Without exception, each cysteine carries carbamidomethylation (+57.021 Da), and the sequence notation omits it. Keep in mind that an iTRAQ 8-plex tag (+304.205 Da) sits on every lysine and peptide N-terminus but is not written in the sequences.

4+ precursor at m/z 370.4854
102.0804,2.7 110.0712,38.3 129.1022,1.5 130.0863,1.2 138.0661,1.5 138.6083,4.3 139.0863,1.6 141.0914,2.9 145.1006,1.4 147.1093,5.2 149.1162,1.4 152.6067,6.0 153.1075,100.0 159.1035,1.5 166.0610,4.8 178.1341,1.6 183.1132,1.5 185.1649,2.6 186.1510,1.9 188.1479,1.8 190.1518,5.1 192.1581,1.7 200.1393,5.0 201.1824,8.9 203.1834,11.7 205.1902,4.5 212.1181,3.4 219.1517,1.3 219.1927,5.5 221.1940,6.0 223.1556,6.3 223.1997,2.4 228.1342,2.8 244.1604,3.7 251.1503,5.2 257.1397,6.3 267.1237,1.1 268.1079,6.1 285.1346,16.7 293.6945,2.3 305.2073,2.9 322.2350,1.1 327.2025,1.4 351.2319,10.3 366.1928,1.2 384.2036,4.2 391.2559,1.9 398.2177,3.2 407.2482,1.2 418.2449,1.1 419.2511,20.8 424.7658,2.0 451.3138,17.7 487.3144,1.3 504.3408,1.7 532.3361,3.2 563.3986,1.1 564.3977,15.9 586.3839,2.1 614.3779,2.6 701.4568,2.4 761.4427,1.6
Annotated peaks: 451.3138 is y1; 564.3977 is y2; 701.4568 is y3; 351.2319 is y3 2+; 424.7658 is y4 2+; 419.2511 is b1; 532.3361 is b2; 614.3779 is b3-NH3; 761.4427 is b4-NH3; 391.2559 is a1; 504.3408 is a2; 384.2036 is internal VFH; 398.2177 is internal FHL; 110.0712 is imm. H
Peptide candidates:
* NLVFHLK (0.99)
PTMs: only the fixed ones
Formula: C56[13C]14H115N17[15N]2O15
Calculated mass: 1477.9230 Da
Error: -7.1 ppm
Explained intensity: 32%
Bonds covered: 6 of 6
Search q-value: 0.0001
Observed mass: 1477.912 Da

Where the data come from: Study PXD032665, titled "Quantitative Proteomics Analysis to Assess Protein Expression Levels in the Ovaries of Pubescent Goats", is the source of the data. Sample origin: Capra hircus. Conditions of this sample: strain: Anhui white goat; material: ovary; itraq mix: prepubertal and pubertal ovaries. Protease: trypsin. MS/MS acquired on Q Exactive HF.